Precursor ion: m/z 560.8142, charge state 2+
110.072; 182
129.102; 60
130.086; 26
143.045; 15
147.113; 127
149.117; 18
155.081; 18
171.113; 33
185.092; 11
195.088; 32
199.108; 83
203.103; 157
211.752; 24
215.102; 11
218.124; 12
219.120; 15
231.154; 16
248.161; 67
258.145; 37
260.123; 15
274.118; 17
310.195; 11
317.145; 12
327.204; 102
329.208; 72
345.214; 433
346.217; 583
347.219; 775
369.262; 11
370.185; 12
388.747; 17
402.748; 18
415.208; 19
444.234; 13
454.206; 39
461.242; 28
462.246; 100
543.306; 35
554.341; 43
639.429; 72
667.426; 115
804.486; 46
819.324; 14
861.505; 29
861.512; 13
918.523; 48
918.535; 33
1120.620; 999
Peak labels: 203.103 [y(2) +PS]; 260.123 [y(3) +G]; 317.145 [y(4) +G]; 454.206 [y(5) +H]; 369.262 [b(3) +RVL]; 554.341 [b(5) +GQ]; 667.426 [b(6) +L]; 804.486 [b(7) +H]; 402.748 [b(7)++]; 861.505 [b(8) +G]; 918.523 [b(9) +G]; 185.092 [y(2)-H2O]; 639.429 [a(6)]; 1120.620 [parent]; 110.072 [immonium H]
Peptide call: RVLGQLHGGPS (confidence 90%)
Chemical formula: C48H81N17O14
Error: -0.9 ppm
Intensity explained: 39%
Observed mass: 1119.614 Da

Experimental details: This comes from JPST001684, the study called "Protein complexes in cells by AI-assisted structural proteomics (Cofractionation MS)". The sample was prepared from Bacillus subtilis subsp. subtilis str. 168. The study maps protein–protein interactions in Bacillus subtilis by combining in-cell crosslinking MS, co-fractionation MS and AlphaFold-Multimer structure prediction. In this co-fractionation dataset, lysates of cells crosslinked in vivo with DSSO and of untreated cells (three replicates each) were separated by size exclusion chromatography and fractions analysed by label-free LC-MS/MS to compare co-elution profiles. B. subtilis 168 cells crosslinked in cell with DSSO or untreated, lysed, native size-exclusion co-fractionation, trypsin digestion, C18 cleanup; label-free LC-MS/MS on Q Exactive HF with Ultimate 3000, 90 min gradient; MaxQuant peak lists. Sample details: strain: 168. Peptides were generated by digestion with trypsin.